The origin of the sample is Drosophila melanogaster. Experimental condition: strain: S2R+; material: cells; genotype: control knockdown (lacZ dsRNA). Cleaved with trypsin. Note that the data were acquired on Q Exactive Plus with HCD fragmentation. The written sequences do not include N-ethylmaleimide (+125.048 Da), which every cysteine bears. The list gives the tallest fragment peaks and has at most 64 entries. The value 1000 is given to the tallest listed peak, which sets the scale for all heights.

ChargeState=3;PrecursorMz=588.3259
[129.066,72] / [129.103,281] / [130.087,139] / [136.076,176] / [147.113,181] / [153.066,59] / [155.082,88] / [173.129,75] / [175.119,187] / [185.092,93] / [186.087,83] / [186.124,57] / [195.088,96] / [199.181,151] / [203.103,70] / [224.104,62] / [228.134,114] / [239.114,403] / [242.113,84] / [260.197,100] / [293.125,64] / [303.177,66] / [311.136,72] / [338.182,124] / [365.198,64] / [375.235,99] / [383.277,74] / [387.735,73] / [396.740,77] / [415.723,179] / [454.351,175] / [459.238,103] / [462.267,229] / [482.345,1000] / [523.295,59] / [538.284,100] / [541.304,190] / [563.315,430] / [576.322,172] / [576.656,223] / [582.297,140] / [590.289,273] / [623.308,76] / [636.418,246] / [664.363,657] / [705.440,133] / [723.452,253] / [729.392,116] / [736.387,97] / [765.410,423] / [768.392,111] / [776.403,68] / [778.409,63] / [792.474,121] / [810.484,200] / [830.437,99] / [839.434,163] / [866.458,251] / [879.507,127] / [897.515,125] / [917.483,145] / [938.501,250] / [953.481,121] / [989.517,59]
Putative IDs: {"RLLVPGSSSTTTTSSLR": "very strong, 99%"}
Modifications: none
Calculated monoisotopic mass: 1761.9585 Da
Mass error: -1.5 ppm
Share of listed intensity explained: 53%
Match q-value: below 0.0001
Measured neutral mass: 1761.956 Da
What each peak is: 155.08 = int PG, 175.12 = y_1, 185.09 = int TT-18, 203.10 = int TT, 224.10 = int PGS-18, 242.11 = int PGS, 375.24 = y_3, 383.28 = b_3, 396.74 = b_8-18(2+), 454.35 = a_4, 462.27 = y_4, 482.35 = b_4, 541.30 = b_11-18(2+), 563.32 = y_5, 636.42 = b_6, 664.36 = y_6, 705.44 = b_7-18, 723.45 = b_7, 765.41 = y_7, 792.47 = b_8-18, 810.48 = b_8, 866.46 = y_8, 879.51 = b_9-18, 897.52 = b_9, 953.48 = y_9